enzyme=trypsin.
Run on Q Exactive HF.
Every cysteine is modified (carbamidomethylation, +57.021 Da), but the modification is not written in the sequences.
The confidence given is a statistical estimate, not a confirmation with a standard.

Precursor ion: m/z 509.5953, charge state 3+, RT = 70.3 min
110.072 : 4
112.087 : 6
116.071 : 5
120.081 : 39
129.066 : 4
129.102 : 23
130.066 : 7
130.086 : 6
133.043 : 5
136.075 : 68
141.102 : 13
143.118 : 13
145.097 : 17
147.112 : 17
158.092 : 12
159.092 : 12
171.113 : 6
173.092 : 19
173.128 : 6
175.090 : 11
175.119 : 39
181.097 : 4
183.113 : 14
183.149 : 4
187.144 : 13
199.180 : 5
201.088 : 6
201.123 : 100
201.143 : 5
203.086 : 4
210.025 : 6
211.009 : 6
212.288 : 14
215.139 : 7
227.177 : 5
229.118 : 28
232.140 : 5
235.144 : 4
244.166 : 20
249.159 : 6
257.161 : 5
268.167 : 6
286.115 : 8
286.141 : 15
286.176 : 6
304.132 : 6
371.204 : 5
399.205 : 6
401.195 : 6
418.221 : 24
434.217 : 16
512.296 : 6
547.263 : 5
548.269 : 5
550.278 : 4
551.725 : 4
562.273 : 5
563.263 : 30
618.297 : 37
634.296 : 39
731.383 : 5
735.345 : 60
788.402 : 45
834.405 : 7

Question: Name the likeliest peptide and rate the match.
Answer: MATILYVTAECVR
Assignment confidence: 99%
Other contenders: -

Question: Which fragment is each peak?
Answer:
mz,ion
112.087,imm R-NH3
133.043,imm C(cam)
136.075,imm Y
158.092,y(1)-NH3
175.090,a(2)
175.119,y(1)
203.086,b(2)
257.161,y(2)-NH3
268.167,ATI-H2O internal
286.176,ATI internal
304.132,b(3)
399.205,b(4)-H2O
434.217,y(3)
563.263,y(4)
634.296,y(5)
735.345,y(6)

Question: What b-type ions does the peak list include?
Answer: b2 and b3.